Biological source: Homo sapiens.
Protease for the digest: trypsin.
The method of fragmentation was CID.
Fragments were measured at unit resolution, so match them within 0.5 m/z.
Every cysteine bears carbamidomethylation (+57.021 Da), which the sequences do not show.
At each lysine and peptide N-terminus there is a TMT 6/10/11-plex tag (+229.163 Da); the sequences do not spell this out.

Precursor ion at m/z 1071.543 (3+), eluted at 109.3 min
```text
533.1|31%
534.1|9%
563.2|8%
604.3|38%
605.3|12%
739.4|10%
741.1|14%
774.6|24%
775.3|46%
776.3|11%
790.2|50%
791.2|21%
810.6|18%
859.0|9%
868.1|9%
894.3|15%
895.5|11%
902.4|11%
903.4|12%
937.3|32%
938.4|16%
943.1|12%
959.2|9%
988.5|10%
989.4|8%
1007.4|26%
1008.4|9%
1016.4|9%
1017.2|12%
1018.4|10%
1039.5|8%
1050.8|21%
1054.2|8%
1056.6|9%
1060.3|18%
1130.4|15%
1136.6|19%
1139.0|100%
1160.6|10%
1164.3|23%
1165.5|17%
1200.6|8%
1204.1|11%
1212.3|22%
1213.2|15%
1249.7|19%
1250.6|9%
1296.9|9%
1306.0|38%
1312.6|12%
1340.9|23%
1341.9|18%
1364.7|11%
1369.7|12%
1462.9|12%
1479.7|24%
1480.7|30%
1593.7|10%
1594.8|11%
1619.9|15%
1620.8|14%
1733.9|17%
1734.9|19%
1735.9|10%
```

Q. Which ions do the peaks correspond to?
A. 604.3 -> y5, 790.2 -> y6, 937.3 -> y7, 1164.3 -> y9, 1479.7 -> y12, 1593.7 -> y13, 894.3 -> b6, 1007.4 -> b7, 1136.6 -> b8, 1249.7 -> b9, 1619.9 -> b13, 810.6 -> b13^2, 1733.9 -> b14, 1139.0 -> b19^2, 1212.3 -> b20^2, 533.1 -> y4 or b3, 1340.9 -> y23^2 or b22^2, 605.3 -> y5 iso1, 791.2 -> y6 iso1, 895.5 -> b6 iso1, 938.4 -> y7 iso1, 1008.4 -> b7 iso1, 1165.5 -> y9 iso1, 1250.6 -> b9 iso1, 1594.8 -> y13 iso1, 1620.8 -> b13 iso1, 1734.9 -> b14 iso1

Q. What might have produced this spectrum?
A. TSDFTLLELNNAANPAFNLFWAGWDR, probability 0.99

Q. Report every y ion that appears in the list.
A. y5, y6, y7, y9, y12 and y13.

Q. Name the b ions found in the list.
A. b6, b7, b8, b9, b13, b14, b19 and b20.